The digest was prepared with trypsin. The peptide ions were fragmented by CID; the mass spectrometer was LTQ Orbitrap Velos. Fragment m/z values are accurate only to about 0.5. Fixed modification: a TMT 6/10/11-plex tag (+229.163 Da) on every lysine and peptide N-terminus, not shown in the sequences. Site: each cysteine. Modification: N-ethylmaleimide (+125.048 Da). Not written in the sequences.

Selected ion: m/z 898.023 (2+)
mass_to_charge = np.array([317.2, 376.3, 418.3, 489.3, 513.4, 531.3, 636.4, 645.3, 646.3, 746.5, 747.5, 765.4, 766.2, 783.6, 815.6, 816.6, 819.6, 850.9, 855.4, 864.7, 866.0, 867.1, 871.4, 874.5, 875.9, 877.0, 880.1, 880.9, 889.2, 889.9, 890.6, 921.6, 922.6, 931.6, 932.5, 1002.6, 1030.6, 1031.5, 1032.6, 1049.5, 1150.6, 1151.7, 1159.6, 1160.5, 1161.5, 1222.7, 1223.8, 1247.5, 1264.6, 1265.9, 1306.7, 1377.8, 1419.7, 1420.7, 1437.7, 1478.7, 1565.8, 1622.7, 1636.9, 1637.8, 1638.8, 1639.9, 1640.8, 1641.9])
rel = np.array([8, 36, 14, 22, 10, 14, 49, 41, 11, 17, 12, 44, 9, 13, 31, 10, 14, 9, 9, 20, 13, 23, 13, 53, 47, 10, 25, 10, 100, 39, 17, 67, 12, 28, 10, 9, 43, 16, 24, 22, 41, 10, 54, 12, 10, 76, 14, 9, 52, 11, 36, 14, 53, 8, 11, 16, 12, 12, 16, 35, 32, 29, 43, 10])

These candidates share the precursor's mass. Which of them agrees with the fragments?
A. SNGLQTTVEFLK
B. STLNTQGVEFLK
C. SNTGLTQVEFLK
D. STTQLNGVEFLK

Answer: B

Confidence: 0.99
Labelled peaks: 376.3 -> y1, 489.3 -> y2, 636.4 -> y3, 765.4 -> y4, 921.6 -> y6, 1049.5 -> y7, 1150.6 -> y8, 1264.6 -> y9, 1377.8 -> y10, 1478.7 -> y11, 317.2 -> b1, 418.3 -> b2, 531.3 -> b3, 645.3 -> b4, 746.5 -> b5, 874.5 -> b6, 931.6 -> b7, 1030.6 -> b8, 1159.6 -> b9, 1306.7 -> b10, 1419.7 -> b11, 1032.6 -> y7-NH3, 513.4 -> b3-H2O, 1002.6 -> a8, 889.2 -> prec-H2O++, 889.9 -> prec-NH3++, 646.3 -> b4 M+1, 766.2 -> y4 M+1, 922.6 -> y6 M+1, 932.5 -> b7 M+1, 1151.7 -> y8 M+1, 1160.5 -> b9 M+1, 1420.7 -> b11 M+1